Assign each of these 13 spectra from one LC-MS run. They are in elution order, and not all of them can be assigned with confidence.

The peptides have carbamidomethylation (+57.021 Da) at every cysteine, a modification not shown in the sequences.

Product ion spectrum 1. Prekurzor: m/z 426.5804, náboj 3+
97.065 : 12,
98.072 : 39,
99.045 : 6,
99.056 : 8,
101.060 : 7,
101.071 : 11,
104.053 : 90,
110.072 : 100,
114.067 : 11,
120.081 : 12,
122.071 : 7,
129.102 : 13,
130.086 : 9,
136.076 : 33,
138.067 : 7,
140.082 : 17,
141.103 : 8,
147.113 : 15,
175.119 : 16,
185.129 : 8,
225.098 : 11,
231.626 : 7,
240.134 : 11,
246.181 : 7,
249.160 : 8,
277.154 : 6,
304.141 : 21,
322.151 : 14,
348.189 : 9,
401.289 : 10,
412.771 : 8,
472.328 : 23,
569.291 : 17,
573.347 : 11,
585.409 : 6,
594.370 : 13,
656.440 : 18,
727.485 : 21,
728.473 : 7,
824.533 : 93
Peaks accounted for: imm(M) (104.05); imm(H) (110.07); y_1 (175.12); int AL (185.13); int SH (225.10); int PAA (240.13); int PSH-18 (304.14); int PSH (322.15); y_3 (401.29); y_8(2+) (412.77); y_4 (472.33); y_11(2+) (573.35); y_5 (585.41); y_6 (656.44); y_7 (727.49); y_8 (824.53)
Interpretation: MPSHPAALALLR via the M+1 peak - firm, 99%
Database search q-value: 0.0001

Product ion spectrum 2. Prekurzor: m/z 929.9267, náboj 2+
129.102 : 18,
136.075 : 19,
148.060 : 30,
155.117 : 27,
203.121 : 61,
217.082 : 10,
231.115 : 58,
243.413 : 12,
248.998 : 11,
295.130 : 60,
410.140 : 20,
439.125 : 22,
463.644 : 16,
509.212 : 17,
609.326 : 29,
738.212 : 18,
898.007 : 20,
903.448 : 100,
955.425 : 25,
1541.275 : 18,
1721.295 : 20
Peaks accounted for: imm(Y) (136.08); y_1 (148.06); a_2 (203.12); b_2 (231.12); y_2 (295.13); int MYD (410.14); b_4 (509.21); int PPATIE (609.33); y_8 (903.45)
Interpretation: VMYDCTGKPPATIEFE via the M+1 peak - good, 90%
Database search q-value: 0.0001

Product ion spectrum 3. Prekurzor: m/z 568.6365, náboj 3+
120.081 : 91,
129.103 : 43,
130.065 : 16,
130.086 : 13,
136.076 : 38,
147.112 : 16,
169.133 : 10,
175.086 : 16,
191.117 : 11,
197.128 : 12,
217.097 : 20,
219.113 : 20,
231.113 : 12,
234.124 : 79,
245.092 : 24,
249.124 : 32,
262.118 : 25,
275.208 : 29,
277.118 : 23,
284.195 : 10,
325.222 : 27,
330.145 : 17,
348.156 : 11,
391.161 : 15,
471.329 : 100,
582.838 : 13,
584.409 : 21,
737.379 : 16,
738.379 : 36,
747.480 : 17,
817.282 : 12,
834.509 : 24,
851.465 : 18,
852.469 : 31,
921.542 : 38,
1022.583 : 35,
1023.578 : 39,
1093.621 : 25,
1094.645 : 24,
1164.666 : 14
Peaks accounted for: imm(F) (120.08); y_1-18 (129.10); y_1-17 (130.09); imm(Y) (136.08); y_1 (147.11); int PV-28 (169.13); int FA-28 (191.12); int PV (197.13); int FA (219.11); a_2 (234.12); b_2-17 (245.09); int FE-28 (249.12); b_2 (262.12); y_2 (275.21); int FE (277.12); y_5-17(2+) (284.20); int PVK (325.22); int EFA-18 (330.15); int EFA (348.16); b_3 (391.16); y_4 (471.33); y_11(2+) (582.84); y_5 (584.41); y_6 (747.48); y_7 (834.51); y_8 (921.54); y_9 (1022.58); y_9 13C (1023.58); y_10 (1093.62); y_11 (1164.67)
Interpretation: NFEFAATSSYLPVKK via the M+2 peak - firm, 99%
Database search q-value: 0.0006

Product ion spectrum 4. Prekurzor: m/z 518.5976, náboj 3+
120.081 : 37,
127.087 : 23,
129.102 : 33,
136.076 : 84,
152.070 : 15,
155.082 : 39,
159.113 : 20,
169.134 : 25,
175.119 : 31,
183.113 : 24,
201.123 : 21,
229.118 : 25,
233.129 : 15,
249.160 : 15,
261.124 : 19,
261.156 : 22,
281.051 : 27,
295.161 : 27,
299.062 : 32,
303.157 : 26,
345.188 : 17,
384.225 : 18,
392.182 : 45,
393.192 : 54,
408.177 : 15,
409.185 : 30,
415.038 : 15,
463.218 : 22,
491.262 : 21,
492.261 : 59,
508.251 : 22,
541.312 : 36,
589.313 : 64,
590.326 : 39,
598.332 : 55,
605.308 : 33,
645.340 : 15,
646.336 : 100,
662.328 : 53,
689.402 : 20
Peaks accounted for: imm(Y) (136.08); y_1 (175.12); a_2 (201.12); b_2 (229.12); y_5(2+) (303.16); y_3-64 (345.19); b_3 (392.18); y_3 (409.19); int DYLA (463.22); y_4 (508.25); y_5-64 (541.31); y_6-64 (598.33); y_5 (605.31); y_6 (662.33)
Interpretation: LDYLAESVGPVSM[Oxidation]R via the M+1 peak - fair, 80%; LDYLAESVGP[Oxidation]VSMR via the M+1 peak - speculative, 20%
The doubt is over which residue is modified.

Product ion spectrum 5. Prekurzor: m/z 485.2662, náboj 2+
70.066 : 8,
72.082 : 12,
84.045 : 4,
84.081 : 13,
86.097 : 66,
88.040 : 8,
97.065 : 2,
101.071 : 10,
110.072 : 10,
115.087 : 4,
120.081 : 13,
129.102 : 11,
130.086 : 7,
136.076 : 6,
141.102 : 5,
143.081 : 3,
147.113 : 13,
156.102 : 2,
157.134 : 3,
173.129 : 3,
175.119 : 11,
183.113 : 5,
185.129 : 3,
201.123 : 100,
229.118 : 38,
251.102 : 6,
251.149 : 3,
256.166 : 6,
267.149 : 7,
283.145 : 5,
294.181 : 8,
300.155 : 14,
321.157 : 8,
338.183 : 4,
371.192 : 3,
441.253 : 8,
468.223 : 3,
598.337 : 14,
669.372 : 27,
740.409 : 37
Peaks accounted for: imm(L/I) (86.10); a_1 (88.04); int AA-28 (115.09); imm(F) (120.08); imm(Y) (136.08); int AA (143.08); int LA-28 (157.13); y_1 (175.12); int LA (185.13); a_2 (201.12); b_2 (229.12); int LAA (256.17); b_3 (300.16); y_2-17 (321.16); y_2 (338.18); b_4 (371.19); y_3-17 (468.22); y_4 (598.34); y_5 (669.37); y_6 (740.41)
Interpretation: DLAAIFYR via the M+1 peak - firm, 98%
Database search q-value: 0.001

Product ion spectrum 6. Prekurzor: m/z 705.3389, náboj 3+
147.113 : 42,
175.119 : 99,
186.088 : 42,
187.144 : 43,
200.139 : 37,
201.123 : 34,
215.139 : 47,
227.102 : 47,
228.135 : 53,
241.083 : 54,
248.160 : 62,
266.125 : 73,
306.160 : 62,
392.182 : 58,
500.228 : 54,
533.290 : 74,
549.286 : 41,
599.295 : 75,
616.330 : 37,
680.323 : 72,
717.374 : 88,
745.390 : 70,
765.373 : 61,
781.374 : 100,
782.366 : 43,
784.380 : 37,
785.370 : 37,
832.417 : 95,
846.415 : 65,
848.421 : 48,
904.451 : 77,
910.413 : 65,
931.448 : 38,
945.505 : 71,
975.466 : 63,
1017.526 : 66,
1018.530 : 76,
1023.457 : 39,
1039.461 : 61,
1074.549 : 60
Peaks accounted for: y_1 (175.12); y_2 (306.16); y_4 (533.29); y_5 (680.32); y_6-64 (717.37); b_6 (745.39); y_6 (781.37); b_7 (832.42); y_7-64 (846.42); y_7 (910.41); b_8 (945.51); y_8-64 (975.47); y_8 (1039.46); b_9 (1074.55)
Interpretation: KPYLNESLEEETM[Oxidation]NIMR via the M+1 peak - good, 85%; KPYLNESLEEETMNIM[Oxidation]R via the M+1 peak - speculative, 15%
The doubt is over which residue is modified.

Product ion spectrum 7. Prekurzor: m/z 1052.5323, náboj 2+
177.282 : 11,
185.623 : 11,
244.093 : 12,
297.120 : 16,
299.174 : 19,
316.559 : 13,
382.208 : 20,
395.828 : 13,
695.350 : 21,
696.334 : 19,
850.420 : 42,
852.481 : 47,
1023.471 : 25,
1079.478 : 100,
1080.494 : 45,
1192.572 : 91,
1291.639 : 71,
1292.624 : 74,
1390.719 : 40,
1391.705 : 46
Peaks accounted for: b_3-18 (297.12); int QGI (299.17); b_7-18 (695.35); y_8 (850.42); y_11 (1079.48); y_12 (1192.57); y_13 (1291.64); b_14-18 (1292.62); y_14 (1390.72)
Interpretation: EQGIDGLVVIGGDGSFQGAQR via the M+1 peak - good, 90%
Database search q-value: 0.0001

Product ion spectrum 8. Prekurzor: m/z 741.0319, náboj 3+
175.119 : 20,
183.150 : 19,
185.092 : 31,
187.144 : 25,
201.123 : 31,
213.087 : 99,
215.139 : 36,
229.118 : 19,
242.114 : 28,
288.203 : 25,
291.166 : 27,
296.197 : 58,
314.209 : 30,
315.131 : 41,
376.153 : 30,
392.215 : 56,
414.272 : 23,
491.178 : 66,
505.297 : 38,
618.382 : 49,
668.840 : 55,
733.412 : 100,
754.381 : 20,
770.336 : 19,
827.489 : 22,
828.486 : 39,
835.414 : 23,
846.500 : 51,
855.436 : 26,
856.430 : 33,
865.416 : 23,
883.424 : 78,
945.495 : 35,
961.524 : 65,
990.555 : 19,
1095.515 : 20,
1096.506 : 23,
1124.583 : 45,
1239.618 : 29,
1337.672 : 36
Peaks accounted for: int PD-28 (185.09); int IT-28 (187.14); int DI-28 (201.12); int PD (213.09); int IT (215.14); int DI (229.12); y_3 (291.17); int PDY (376.15); y_4 (392.22); int PDYD (491.18); y_5 (505.30); y_6 (618.38); y_12(2+) (668.84); y_7 (733.41); b_6 (770.34); y_8-18 (828.49); y_15(2+) (835.41); y_8 (846.50); b_7-18 (865.42); b_7 (883.42); y_9 (961.52); b_9 (1095.52); y_10 (1124.58); y_11 (1239.62)
Interpretation: YKEEYGLPDYDIDIITGSK via the M+2 peak - firm, 99%
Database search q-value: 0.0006

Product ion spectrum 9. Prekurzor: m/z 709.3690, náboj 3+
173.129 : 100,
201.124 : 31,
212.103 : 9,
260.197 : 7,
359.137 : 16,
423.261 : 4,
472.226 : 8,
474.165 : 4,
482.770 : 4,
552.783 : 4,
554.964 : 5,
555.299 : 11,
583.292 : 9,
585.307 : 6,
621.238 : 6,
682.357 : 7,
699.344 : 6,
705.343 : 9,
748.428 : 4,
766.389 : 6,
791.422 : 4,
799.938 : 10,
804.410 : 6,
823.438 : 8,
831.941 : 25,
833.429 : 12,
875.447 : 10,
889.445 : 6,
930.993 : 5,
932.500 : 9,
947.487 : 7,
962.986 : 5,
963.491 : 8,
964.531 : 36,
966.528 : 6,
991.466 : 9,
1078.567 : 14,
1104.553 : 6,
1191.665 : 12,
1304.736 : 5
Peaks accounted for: a_2 (173.13); b_2 (201.12); int PN (212.10); y_2 (260.20); int PNM[Oxidation] (359.14); y_3 (423.26); int PNM[Oxidation]I (472.23); int DPNM[Oxidation] (474.17); y_8(2+) (482.77); y_4 (583.29); int PNM[Oxidation]IL (585.31); y_5 (682.36); int PGKVCY (705.34); y_14-64(2+) (799.94); y_14-17(2+) (823.44); y_14(2+) (831.94); y_15(2+) (889.45); y_16-64(2+) (930.99); y_8-17 (947.49); y_16(2+) (962.99); y_16(2+) 13C (963.49); y_8 (964.53); y_9 (1078.57); y_10 (1191.67); y_11 (1304.74)
Interpretation: TVFDPNM[Oxidation]ILNPGKVCYKL via the M+1 peak - good, 85%; TVFDP[Oxidation]NMILNPGKVCYKL via the M+1 peak - speculative, 10%
The doubt is over which residue is modified.
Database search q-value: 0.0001

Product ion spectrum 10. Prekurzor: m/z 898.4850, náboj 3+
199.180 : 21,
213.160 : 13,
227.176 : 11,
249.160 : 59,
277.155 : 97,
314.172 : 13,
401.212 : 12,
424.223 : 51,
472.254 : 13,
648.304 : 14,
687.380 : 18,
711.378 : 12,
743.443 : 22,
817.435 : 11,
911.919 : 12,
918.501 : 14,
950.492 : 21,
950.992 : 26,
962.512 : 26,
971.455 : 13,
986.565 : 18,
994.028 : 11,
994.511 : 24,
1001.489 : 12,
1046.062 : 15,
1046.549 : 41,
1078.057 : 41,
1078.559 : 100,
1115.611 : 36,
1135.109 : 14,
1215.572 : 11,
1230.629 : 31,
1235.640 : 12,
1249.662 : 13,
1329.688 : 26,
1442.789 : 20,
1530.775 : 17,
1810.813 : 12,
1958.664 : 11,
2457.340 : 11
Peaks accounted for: int VL (213.16); a_2 (249.16); b_2 (277.16); y_3 (401.21); b_3 (424.22); y_4 (472.25); y_6 (687.38); y_17-64(2+) (918.50); y_17(2+) (950.49); y_17(2+) 13C (950.99); y_18(2+) (994.03); y_20-64(2+) (1046.06); y_20(2+) (1078.06); y_20(2+) 13C (1078.56); y_10 (1115.61); y_11 (1230.63); y_12 (1329.69); y_13 (1442.79)
Interpretation: YLFLPASPNM[Oxidation]VLVDTDIVSKAPER via the M+2 peak - fair, 70%; YLFLPASPN[Deamidated]M[Oxidation]VLVDTDIVSKAPER via the M+1 peak - speculative, 10%; YLFLPASP[Oxidation]NMVLVDTDIVSKAPER via the M+2 peak - speculative, 10%

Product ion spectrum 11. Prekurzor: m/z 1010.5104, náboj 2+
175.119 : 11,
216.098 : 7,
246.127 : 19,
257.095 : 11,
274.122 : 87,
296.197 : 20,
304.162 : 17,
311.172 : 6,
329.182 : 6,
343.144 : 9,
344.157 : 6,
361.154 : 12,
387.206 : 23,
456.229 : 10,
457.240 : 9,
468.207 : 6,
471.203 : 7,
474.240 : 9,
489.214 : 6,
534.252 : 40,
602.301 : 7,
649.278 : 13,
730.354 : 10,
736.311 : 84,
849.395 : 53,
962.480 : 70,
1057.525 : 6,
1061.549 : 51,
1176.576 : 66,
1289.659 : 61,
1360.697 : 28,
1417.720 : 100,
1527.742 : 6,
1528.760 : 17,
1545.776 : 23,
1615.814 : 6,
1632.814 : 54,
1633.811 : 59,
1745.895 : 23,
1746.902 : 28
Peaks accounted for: y_1 (175.12); int SQ (216.10); a_2 (246.13); b_2 (274.12); y_2 (304.16); int LSQ-18 (311.17); int LSQ (329.18); int CLS-18 (343.14); int SQGA (344.16); int CLS (361.15); b_3 (387.21); b_4-18 (456.23); b_4 (474.24); int CLSQ (489.21); y_4 (534.25); b_5 (602.30); y_5 (649.28); b_7 (730.35); y_6 (736.31); y_7 (849.40); y_8 (962.48); y_9 (1061.55); y_10 (1176.58); y_11 (1289.66); y_12 (1360.70); y_13 (1417.72); y_14-17 (1528.76); y_14 (1545.78); y_15 (1632.81); y_15 13C (1633.81); y_16 (1745.90); y_16 13C (1746.90)
Interpretation: LCLSQGALDVLISDTEER via the M+1 peak - firm, 99%
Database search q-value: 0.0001

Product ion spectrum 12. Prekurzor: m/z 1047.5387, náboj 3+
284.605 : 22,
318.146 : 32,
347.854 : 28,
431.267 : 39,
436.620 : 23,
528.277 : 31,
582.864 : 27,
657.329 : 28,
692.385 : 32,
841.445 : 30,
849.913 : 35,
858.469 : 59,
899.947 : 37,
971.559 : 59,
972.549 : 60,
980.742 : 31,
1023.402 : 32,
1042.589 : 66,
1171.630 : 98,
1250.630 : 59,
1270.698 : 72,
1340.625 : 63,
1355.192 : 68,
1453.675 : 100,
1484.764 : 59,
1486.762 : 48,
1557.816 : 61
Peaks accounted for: int PYG (318.15); y_4 (431.27); b_5 (528.28); y_8-17 (841.45); y_8 (858.47); y_9 (971.56); y_10 (1042.59); y_11 (1171.63); y_12 (1270.70); b_11 (1340.63); b_12 (1453.68); y_15 (1557.82)
Interpretation: LPYGPLYEEDYIKDTAVEAIQEGINVAK via the M+2 peak - good, 90%
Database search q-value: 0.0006

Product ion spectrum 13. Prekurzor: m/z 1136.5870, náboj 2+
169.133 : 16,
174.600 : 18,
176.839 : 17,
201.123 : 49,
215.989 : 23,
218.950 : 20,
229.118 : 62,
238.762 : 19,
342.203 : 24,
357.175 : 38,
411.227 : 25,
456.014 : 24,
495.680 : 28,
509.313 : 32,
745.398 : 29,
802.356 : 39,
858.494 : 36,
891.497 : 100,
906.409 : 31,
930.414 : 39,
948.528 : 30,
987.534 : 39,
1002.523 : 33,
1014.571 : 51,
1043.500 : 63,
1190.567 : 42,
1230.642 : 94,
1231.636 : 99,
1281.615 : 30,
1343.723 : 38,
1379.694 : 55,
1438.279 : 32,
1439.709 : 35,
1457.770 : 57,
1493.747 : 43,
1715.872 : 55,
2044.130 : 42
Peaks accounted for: a_2 (201.12); b_2 (229.12); b_3 (342.20); int ENL (357.18); b_4-18 (411.23); y_7 (858.49); y_8 (987.53); y_10 (1230.64); y_10 13C (1231.64); y_11 (1343.72); y_12 (1457.77)
Interpretation: DIISQGAENLGWELNELLEK via the M+1 peak - good, 90%
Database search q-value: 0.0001

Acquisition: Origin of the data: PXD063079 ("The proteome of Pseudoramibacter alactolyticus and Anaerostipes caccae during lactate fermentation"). Organisms in this study: Anaerostipes caccae and Pseudoramibacter alactolyticus. Recorded for this sample: material: cells; time: mid-exponential phase. For digestion, trypsin was used. For these measurements the instrument was Q Exactive and fragmentation was done by HCD.